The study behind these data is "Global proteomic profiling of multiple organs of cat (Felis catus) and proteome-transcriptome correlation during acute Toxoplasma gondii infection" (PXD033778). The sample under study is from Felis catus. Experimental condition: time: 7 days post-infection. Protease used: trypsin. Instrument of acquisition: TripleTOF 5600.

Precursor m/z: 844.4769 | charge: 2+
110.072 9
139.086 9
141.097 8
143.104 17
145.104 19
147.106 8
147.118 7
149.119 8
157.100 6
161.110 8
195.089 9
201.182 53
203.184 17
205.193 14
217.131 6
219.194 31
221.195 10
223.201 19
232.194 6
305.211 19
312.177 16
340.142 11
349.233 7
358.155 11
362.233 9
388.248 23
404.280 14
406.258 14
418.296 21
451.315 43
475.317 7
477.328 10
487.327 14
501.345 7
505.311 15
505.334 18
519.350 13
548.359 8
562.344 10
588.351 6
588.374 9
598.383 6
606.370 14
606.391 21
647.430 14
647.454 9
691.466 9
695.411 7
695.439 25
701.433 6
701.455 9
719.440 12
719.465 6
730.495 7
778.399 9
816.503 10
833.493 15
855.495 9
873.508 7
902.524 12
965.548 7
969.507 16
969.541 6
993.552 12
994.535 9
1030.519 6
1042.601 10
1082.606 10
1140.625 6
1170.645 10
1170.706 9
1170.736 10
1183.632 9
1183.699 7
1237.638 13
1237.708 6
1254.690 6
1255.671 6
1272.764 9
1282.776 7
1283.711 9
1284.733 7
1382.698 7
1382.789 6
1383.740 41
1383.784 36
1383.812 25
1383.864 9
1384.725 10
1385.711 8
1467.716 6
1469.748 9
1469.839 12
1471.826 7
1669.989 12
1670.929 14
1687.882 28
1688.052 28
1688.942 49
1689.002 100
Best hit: (+304.21)-TVTINC(+57.02)PFK(+304.21)
Confidence: fairly high, 90%
Elemental formula: C62[13C]14H126N18[15N]2O20S
Precursor mass error: -11.6 ppm
Backbone bonds with an ion: 8 of 8
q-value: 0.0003
Protein: Polymeric immunoglobulin receptor (PIGR, A0ABI7W8F2)
Position in protein: 147-155
Species: Felis catus
Neutral mass: 1686.939 Da
Order not shown by the fragments: none
Peak identities: [(305.211, "intact tag"), (406.258, "b1"), (451.315, "y1"), (477.328, "a2"), (487.327, "b2-H2O"), (505.334, "b2"), (588.374, "b3-H2O"), (598.383, "y2"), (606.370, "b3"), (695.439, "y3"), (701.455, "b4-H2O"), (719.465, "b4"), (833.493, "b5"), (969.507, "y5"), (993.552, "b6"), (1082.606, "y6"), (1183.632, "y7"), (1237.638, "b8")]